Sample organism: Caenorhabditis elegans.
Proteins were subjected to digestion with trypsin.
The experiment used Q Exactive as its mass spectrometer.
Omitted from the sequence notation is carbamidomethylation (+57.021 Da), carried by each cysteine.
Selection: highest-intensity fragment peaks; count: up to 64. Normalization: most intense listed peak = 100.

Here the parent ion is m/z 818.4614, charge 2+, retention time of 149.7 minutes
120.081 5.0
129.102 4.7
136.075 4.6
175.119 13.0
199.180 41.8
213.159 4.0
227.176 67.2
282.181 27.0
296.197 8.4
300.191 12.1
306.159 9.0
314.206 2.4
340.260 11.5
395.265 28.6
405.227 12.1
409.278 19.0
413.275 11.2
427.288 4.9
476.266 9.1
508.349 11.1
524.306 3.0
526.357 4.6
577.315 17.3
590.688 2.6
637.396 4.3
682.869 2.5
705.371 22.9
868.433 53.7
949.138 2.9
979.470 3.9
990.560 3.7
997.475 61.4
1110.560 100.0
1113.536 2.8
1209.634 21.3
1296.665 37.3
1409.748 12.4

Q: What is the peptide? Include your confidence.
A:
#1 LLLSVLEYQTAVMR [almost certain, 99%]

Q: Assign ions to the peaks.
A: Y immonium (136.075), y1 (175.119), a2 (199.180), int(VL) (213.159), b2 (227.176), int(LSV-H2O) (282.181), int(LLS-H2O) (296.197), int(LSV) (300.191), y2 (306.159), int(LLS) (314.206), b3 (340.260), y3 (405.227), b4-H2O (409.278), int(LLSV) (413.275), b4 (427.288), y4 (476.266), b5-H2O (508.349), b5 (526.357), y5 (577.315), y6 (705.371), y7 (868.433), y8-H2O (979.470), y8 (997.475), y9 (1110.560), y10 (1209.634), y11 (1296.665), y12 (1409.748)

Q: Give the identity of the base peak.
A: The peak at m/z 1110.560 is the ion y9, which here means the last 9 residues (LEYQTAVMR), charge 1+.